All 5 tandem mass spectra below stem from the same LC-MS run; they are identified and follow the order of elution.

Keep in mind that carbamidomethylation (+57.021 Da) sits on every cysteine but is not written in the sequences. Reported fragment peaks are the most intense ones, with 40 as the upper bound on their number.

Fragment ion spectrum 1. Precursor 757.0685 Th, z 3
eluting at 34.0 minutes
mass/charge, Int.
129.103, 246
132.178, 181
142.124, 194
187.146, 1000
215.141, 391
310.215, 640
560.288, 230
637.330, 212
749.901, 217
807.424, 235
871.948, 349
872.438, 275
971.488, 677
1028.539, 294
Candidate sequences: {"LTLAQEDLISNRNQIGNQNK": "90%"}
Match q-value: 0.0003; Source protein: Early endosome antigen 1 (Eea1, Q8BL66); Order taken from the database: L1-T2, A4-Q5, L8-I15, G16-K20
Annotation: 129.103 (y1-18), 187.146 (a2), 215.141 (b2), 310.215 (b3-18), 560.288 (y5), 749.901 (y13^2+), 807.424 (y14^2+), 871.948 (y15^2+), 971.488 (y17^2+)

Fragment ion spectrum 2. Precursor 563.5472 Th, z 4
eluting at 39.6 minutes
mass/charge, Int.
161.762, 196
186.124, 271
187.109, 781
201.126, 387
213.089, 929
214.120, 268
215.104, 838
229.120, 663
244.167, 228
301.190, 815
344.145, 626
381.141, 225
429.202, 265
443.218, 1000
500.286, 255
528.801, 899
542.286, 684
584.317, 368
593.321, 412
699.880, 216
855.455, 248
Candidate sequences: {"VDIDVPDVNVEGPDMKVKGPK": "90%"}
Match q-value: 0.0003; Source protein: AHNAK nucleoprotein (Ahnak, E9Q616); Order taken from the database: V1-D2, I3-D4, P6-V8, N9-V10, P13-K18, P20-K21
Annotation: 186.124 (internal KG), 187.109 (a2), 201.126 (internal DI-28), 213.089 (internal PD), 214.120 (internal VN), 215.104 (b2), 229.120 (internal DI), 244.167 (y2), 301.190 (y3), 344.145 (internal DID), 443.218 (b4), 500.286 (y9^2+), 528.801 (y10^2+), 542.286 (b5), 584.317 (y11-18^2+), 593.321 (y11^2+), 699.880 (y13^2+), 855.455 (y16^2+)

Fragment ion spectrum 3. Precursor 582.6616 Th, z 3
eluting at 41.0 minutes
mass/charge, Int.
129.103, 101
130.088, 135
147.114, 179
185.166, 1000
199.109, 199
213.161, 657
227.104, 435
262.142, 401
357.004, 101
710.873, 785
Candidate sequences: {"VLLPEYGGTKVVLDDK": "90%"}
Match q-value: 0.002; Order taken from the database: V1-L2, P4-D14
Annotation: 129.103 (y1-18), 130.088 (y1-17), 147.114 (y1), 185.166 (a2), 199.109 (internal PE-28), 213.161 (b2), 227.104 (internal PE), 262.142 (y2), 710.873 (y13^2+)

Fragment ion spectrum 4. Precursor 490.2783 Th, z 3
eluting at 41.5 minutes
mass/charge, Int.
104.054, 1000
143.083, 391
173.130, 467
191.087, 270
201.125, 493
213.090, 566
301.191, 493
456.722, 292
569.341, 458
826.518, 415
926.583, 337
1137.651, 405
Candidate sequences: {"ISMPDVGLNLKGPK": "90%"}
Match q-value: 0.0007; Source protein: AHNAK nucleoprotein (Ahnak, E9Q616); Order taken from the database: I1-S2, P4-V6, G7-K11, G12-K14
Annotation: 104.054 (M immonium), 173.130 (a2), 201.125 (b2), 213.090 (internal PD), 301.191 (y3), 569.341 (y11^2+), 826.518 (y8), 1137.651 (y11)

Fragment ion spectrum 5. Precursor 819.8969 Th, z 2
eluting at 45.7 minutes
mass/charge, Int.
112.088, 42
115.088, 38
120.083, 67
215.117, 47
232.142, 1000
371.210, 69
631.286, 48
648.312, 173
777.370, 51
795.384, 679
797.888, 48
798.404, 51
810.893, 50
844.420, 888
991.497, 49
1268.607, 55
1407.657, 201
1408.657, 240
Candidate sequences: {"[Acetyl]-ATRGTVTDFPGFDGR": "90%"}
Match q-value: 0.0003; Source protein: Annexin A5 (Anxa5, P48036); Order taken from the database: A1-R3, G4-D8, P10-D13, G14-R15
Annotation: 112.088 (R-17 immonium), 120.083 (F immonium), 215.117 (y2-17), 232.142 (y2), 371.210 (b3), 631.286 (y6-17), 648.312 (y6), 777.370 (y7-18), 795.384 (y7), 810.893 (prec-18^2+), 844.420 (b8), 991.497 (b9), 1268.607 (y12), 1407.657 (b13), 1408.657 (b13 M+1)

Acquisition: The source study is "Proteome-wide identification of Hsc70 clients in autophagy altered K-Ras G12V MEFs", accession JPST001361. Material from Mus musculus was analysed. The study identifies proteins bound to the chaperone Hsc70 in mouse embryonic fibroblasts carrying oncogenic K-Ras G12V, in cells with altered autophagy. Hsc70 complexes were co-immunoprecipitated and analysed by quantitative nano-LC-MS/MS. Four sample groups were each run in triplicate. Sample conditions: strain: mouse embryonic fibroblasts, K-Ras G12V; material: cells; extract: Hsc70 co-immunoprecipitation. The proteins had been digested by trypsin. Run on Q Exactive.